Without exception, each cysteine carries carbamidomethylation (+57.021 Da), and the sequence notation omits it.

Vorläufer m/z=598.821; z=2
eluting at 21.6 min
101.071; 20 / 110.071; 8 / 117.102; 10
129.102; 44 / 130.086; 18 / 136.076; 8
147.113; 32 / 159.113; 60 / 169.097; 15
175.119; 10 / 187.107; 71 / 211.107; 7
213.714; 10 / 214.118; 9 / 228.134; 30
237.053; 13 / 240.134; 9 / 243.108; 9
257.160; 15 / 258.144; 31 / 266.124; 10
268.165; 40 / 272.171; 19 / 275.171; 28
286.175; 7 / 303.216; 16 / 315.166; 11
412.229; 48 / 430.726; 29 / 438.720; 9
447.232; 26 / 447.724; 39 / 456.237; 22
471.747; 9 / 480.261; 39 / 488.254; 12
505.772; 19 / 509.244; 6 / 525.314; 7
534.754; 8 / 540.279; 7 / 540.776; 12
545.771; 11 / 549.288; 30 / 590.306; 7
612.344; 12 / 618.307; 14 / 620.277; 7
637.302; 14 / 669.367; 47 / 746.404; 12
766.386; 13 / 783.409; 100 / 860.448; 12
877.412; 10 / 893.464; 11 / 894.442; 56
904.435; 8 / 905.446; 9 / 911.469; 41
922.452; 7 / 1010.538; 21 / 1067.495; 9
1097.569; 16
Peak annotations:
| m/z | ion |
|---|---|
| 147.113 | y1 +K |
| 275.171 | y2 +Q |
| 412.229 | y3 +H |
| 525.314 | y4 +I |
| 612.344 | y5 +S |
| 669.367 | y6 +G |
| 783.409 | y7 +N |
| 911.469 | y8 +Q |
| 456.237 | y8(2+) |
| 1010.538 | y9 +V |
| 505.772 | y9(2+) |
| 1097.569 | y10 +S |
| 549.288 | y10(2+) |
| 187.107 | b2 +VS |
| 286.175 | b3 +V |
| 129.102 | y1-H2O |
| 130.086 | y1-NH3 |
| 257.160 | y2-H2O |
| 258.144 | y2-NH3 |
| 766.386 | y7-NH3 |
| 893.464 | y8-H2O |
| 894.442 | y8-NH3 |
| 447.232 | y8-H2O(2+) |
| 447.724 | y8-NH3(2+) |
| 540.279 | y10-H2O(2+) |
| 540.776 | y10-NH3(2+) |
| 169.097 | b2-H2O |
| 268.165 | b3-H2O |
| 905.446 | b9-NH3 |
| 159.113 | a2 |
| 590.306 | precursor-NH3(2+) |
| 228.134 | VQ internal |
| 243.108 | QN internal |
| 266.124 | HQ internal |
| 315.166 | SVQ internal |
| 101.071 | Imm-Q |
| 110.071 | Imm-H |
Ranked matches:
  VSVQNGSIHQK (secure)
Molecular formula: C50H85N17O17; Backbone bonds with an ion: 10 of 10; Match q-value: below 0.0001; From protein: YTH domain-containing family protein 3 (Ythdf3, Q8BYK6); Precursor neutral mass: 1195.627 Da; Order not fixed by the main ion series: none

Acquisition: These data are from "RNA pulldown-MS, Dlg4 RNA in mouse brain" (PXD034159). The biological source of the sample is Mus musculus. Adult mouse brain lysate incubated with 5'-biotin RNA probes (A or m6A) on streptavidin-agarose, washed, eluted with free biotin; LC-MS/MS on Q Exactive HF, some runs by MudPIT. The sample: material: brain lysate; extract: RNA pulldown eluate (biotin elution). Protein cleavage by trypsin. Spectra from Q Exactive HF.